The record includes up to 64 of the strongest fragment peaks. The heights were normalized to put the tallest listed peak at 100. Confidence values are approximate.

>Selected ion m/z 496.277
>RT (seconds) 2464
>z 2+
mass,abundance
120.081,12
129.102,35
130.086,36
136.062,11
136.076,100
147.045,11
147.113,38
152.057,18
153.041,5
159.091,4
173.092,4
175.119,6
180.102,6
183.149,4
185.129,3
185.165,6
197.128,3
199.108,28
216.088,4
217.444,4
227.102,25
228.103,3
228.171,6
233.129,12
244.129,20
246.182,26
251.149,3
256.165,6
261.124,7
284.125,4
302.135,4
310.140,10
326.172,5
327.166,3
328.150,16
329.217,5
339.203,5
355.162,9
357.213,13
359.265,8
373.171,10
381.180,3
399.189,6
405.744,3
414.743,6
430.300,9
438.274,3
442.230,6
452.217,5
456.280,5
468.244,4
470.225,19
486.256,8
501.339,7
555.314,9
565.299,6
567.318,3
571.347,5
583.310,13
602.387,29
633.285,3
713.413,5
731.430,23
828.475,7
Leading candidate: YPETAALVK
Match confidence: firm
Modified residues: none
Matched intensity: 75%
Bond coverage: 8 of 8
Protein match: Pyruvate dehydrogenase E1 component (aceE, B4F0Y8)
Neutral mass: 990.539 Da
Order not shown by the fragments: none
Assigned peaks: y1+ = 147.113, y2+ = 246.182, y3+ = 359.265, y4+ = 430.300, y5+ = 501.339, y6+ = 602.387, y7+ = 731.430, y8+ = 828.475, y8++ = 414.743, b2+ = 261.124, b6+ = 633.285, y1-H2O+ = 129.102, y1-NH3+ = 130.086, y2-H2O+ = 228.171, y7-H2O+ = 713.413, y7-H2O++ = 357.213, y8-H2O++ = 405.744, a2+ = 233.129, int(TA) = 173.092, int(AL) = 185.129, int(PE-CO) = 199.108, int(PE) = 227.102, int(TAA) = 244.129, int(AAL) = 256.165, int(ETA-H2O) = 284.125, int(ETA) = 302.135, int(PET-H2O) = 310.140, int(PET) = 328.150, int(ETAA) = 373.171, int(PETA) = 399.189, int(PETAA) = 470.225, int(PETAAL) = 583.310, immonium Y = 136.076

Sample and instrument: Organisms in this study: Candida albicans and Proteus mirabilis HI4320. Conditions of this sample: strain: HI4320; medium: KBM cell culture medium; treatment: none (unconditioned medium); time: 5 h. Digestion enzyme: trypsin. The instrument used was Q Exactive HF.